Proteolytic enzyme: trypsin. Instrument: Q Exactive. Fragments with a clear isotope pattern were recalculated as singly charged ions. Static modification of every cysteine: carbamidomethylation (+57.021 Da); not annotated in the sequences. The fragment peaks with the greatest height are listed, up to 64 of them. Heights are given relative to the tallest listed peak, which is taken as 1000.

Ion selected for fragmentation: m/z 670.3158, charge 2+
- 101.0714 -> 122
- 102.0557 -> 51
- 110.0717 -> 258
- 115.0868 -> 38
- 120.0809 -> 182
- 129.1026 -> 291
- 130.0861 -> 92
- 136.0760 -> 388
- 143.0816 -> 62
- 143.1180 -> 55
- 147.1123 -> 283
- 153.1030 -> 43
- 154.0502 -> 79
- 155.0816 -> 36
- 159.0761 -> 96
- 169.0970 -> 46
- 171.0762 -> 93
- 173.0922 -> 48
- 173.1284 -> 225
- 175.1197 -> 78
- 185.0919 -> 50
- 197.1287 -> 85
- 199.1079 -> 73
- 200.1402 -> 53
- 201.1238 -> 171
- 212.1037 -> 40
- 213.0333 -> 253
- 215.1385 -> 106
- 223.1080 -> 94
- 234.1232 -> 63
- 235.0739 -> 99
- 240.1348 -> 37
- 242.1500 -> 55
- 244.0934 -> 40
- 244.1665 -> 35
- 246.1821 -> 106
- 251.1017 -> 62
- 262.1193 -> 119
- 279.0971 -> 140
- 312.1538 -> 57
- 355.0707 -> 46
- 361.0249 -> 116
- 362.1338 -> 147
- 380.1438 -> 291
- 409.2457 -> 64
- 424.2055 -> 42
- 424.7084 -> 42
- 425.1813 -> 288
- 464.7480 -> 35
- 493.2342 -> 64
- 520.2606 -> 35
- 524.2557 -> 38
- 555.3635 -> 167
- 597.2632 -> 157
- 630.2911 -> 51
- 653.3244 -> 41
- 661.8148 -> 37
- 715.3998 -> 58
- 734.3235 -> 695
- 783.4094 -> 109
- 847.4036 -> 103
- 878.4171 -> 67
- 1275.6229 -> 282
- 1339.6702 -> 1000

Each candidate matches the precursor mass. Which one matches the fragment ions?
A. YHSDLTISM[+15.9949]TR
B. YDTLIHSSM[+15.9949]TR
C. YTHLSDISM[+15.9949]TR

Which one? B, YDTLIHSSM[+15.9949]TR. How many b and y ions match? 2 for A, 8 for B and 1 for C.

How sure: 99%
Peak labels: 110.0717 is imm(H) | 136.0760 is imm(Y) | 175.1197 is y1 | 251.1017 is a2 | 279.0971 is b2 | 362.1338 is b3-H2O | 380.1438 is b3 | 424.2055 is y7++ | 424.7084 is y7++ M+1 | 493.2342 is b4 | 597.2632 is y5 | 661.8148 is p-NH3++ | 734.3235 is y6 | 783.4094 is y7-CH4SO | 847.4036 is y7